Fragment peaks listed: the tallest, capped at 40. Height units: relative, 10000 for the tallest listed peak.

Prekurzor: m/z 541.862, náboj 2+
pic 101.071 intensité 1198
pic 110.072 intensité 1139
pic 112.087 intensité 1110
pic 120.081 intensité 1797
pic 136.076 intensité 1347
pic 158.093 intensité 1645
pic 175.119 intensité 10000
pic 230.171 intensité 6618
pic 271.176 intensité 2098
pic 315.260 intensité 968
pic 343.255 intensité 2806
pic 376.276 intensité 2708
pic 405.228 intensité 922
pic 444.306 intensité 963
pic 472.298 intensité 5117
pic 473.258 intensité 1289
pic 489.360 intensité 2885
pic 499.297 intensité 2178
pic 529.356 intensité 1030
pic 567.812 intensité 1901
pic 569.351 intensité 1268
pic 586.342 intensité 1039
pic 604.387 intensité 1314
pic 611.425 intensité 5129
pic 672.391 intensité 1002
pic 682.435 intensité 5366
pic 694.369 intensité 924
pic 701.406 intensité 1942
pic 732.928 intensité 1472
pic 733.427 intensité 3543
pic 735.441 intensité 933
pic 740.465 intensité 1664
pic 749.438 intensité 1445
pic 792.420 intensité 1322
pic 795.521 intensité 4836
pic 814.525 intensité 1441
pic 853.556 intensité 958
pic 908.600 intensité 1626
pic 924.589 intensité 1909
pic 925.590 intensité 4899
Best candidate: (tmt)-LEPIILR - probable; else (tmt)-LEPLILR - outside chance; else (tmt)-LEPLLLR - outside chance
Mods: a TMT 6/10/11-plex tag on the N-terminus; Bond coverage: 6 of 6; Residues the ladder does not order: none
Explained peaks (top candidate): R-NH3 immonium (112.087), y1-NH3 (158.093), y1 (175.119), cleaved tag (230.171), y2-NH3 (271.176), a1 (315.260), b1 (343.255), a2 (444.306), b2 (472.298), b3 (569.351), y5 (611.425), b4 (682.435), y6 (740.465), b5 (795.521), b6 (908.600)

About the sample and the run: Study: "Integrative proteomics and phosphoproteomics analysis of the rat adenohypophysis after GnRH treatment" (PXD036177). The sample material stems from Rattus norvegicus. Recorded for this sample: material: adenohypophysis; multiplexed conditions: negative control and GnRH (gonadorelin) treated. Enzyme: trypsin. Instrument: Q Exactive HF (fragmentation by HCD).